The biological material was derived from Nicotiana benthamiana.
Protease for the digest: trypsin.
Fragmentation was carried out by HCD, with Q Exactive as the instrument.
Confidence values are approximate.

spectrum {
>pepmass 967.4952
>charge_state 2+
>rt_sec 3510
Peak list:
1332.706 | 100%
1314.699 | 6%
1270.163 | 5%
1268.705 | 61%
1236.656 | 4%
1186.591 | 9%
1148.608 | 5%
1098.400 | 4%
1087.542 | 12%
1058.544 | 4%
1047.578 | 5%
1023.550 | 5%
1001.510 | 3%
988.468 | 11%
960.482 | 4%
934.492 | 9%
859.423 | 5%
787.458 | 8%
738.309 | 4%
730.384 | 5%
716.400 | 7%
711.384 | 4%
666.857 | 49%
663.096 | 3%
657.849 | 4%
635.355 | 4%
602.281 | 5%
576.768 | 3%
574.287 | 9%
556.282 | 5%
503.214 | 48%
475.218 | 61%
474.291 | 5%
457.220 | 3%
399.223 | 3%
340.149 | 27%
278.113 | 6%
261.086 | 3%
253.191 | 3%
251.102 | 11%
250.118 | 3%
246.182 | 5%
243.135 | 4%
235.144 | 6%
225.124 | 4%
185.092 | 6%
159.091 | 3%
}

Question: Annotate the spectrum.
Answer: 185.092 [internal PS] | 225.124 [b(2)] | 243.135 [internal LE] | 246.182 [y(2)] | 340.149 [b(3)] | 399.223 [internal PSTI] | 474.291 [y(4)] | 475.218 [a(4)] | 503.214 [b(4)] | 574.287 [a(5)] | 602.281 [b(5)] | 657.849 [y(12)-H2O^2] | 666.857 [y(12)^2] | 716.400 [y(13)^2] | 787.458 [y(7)] | 934.492 [y(8)] | 1047.578 [y(9)] | 1268.705 [y(12)-CH4SO] | 1314.699 [y(12)-H2O] | 1332.706 [y(12)]

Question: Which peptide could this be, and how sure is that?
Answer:
#1 (pyro)-QLDYVPSTIM(ox)ALEEVVK (confidence 0.99)

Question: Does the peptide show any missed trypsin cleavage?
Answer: Missed cleavages: none.

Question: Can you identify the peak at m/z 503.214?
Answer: The signal at m/z 503.214 corresponds to b(4), namely the first 4 residues (QLDY), charge 1+.

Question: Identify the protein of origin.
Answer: (S)-2-hydroxy-acid oxidase (LOC104245167, A0A1U7YAR6, Nicotiana sylvestris), residues 259 to 275 (other genes whose proteins hold it: 3).